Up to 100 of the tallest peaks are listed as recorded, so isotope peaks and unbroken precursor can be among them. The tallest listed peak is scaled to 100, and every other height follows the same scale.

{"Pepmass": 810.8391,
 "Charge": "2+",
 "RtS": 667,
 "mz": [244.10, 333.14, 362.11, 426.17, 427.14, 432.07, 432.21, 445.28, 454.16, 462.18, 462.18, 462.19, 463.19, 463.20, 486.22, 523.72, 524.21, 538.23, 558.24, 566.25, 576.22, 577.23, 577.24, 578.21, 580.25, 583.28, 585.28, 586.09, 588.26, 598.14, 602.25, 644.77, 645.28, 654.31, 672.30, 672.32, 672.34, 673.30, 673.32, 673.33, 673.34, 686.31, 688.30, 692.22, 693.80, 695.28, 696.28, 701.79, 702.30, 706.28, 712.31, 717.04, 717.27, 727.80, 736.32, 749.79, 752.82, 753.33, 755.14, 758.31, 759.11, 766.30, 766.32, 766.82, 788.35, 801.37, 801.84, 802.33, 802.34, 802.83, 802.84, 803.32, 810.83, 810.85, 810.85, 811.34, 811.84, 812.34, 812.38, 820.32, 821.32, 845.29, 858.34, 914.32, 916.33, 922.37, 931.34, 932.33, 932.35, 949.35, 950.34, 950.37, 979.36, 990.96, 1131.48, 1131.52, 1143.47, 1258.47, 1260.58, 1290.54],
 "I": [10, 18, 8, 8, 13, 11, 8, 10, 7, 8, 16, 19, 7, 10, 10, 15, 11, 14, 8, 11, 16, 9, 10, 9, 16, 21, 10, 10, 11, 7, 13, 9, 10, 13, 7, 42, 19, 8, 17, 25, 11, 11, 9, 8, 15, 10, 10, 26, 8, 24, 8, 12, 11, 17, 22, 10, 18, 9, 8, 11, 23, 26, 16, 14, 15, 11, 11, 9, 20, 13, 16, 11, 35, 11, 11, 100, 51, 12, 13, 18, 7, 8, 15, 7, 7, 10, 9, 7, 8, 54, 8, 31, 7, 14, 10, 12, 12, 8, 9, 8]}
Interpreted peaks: 333.14 is y3; 462.18 is y4; 672.32 is y6; 801.37 is y7; 1131.48 is y10; 577.23 is b5; 706.28 is b6; 820.32 is b7; 949.35 is b8; 523.72 is b9^2; 580.25 is b10^2; 644.77 is b11^2; 701.79 is b12^2; 766.32 is b13^2; 558.24 is y5-NH3; 654.31 is y6-H2O; 736.32 is y13-H2O^2; 931.34 is b8-H2O; 932.33 is b8-NH3; 801.84 is p-H2O^2; 802.33 is p-NH3^2; 486.22 is internal IENE; 463.19 is y4+i; 702.30 is b12^2+i; 766.82 is b13^2+i; 802.34 is p-H2O^2+i; 802.83 is p-NH3^2+i; 802.84 is p-H2O^2+2i; 821.32 is b7+i
Sequence: MDDKSENEPIENEA
Certainty: firm, 99%
Modifications: none
Monoisotopic mass: 1619.6621 Da
Error: +1.0 ppm
Cleavages seen: 10 of 13
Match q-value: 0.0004
Source protein: Succinate--CoA ligase [GDP-forming] subunit beta, mitochondrial (Suclg2, Q9Z2I8)
Location: 277-290
Taxon: Mus musculus
Observed mass: 1619.664 Da
Order not shown by the fragments: M1-K4

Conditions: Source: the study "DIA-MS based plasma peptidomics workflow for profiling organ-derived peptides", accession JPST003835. The sample was prepared from Mus musculus. Sample details: material: liver; extract: endogenous peptide extract. Protease digestion: not performed. MS used: timsTOF HT.